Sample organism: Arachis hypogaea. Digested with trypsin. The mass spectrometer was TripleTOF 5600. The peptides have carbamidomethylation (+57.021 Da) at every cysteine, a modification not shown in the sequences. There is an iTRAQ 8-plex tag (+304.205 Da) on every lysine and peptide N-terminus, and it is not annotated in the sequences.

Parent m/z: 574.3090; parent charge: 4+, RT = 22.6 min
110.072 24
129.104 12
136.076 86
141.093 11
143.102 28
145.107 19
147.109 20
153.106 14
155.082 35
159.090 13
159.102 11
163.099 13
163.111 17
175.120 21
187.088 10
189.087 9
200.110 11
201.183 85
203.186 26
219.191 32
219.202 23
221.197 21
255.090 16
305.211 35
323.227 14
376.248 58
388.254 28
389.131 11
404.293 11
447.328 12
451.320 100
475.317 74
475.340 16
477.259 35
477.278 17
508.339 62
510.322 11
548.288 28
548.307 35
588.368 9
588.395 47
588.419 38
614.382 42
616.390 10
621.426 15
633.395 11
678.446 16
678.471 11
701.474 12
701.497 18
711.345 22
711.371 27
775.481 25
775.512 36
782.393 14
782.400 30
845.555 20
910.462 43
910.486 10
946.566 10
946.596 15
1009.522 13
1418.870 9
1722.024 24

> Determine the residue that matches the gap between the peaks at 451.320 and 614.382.
The interval measures 163.062 and matches tyrosine (Y), residue mass 163.063.

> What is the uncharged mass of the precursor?
In daltons, 2293.207, from (m/z − 1.00728) × 4.

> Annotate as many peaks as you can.
451.320: y1 +K; 614.382: y2 +Y; 477.259: b2 +GN[Deamidated]; 548.307: b3 +A; 711.371: b4 +Y; 782.400: b5 +A; 910.462: b6 +Q; 1009.522: b7 +V; 389.131: internal GTDD; 136.076: imm(Y); 305.211: cleaved tag

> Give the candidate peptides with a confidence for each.
GN[Deamidated]AYAQVAIGTDDVYK (98%)

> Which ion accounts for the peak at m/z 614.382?
m/z 614.382 corresponds to y2, i.e. the last 2 residues (YK), charge 1+.

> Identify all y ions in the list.
y1 and y2.